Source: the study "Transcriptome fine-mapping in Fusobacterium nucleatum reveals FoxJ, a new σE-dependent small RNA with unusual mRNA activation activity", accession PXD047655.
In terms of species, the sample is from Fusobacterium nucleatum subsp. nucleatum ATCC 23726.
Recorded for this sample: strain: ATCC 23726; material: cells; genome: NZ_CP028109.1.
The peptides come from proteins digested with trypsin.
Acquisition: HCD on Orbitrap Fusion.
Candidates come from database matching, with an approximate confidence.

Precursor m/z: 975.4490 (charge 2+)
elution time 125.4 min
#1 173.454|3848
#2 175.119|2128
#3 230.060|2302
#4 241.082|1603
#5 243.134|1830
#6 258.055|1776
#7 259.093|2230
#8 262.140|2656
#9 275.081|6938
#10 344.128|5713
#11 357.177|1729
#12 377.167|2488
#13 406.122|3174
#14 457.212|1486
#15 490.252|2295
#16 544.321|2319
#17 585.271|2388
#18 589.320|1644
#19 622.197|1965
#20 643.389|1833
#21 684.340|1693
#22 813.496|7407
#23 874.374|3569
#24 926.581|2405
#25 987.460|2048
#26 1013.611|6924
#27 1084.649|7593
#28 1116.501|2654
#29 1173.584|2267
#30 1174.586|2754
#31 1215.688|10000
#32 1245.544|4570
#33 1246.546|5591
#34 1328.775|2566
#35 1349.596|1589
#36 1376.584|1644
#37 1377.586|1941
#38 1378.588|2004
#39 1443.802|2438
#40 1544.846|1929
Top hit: EEM[+15.9949]IEEPMDIQVIDDK (strong)
Modifications: oxidation on M3; Precursor mass error: +9.7 ppm; Share of listed intensity explained: 14%; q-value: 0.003; Protein match: DNA-directed RNA polymerase subunit alpha (rpoA, Q8RE44); Protein positions: 241-256; Neutral mass: 1948.883 Da; Termini: one end was not made by the enzyme; Order not shown by the fragments: M3-E6, P7-Q11, D15-K16
Fragment annotation: {"241.08": "b2-H2O", "259.09": "b2", "262.14": "y2", "377.17": "y3", "490.25": "y4", "589.32": "y5", "1173.58": "y10", "1174.59": "y10 M+1"}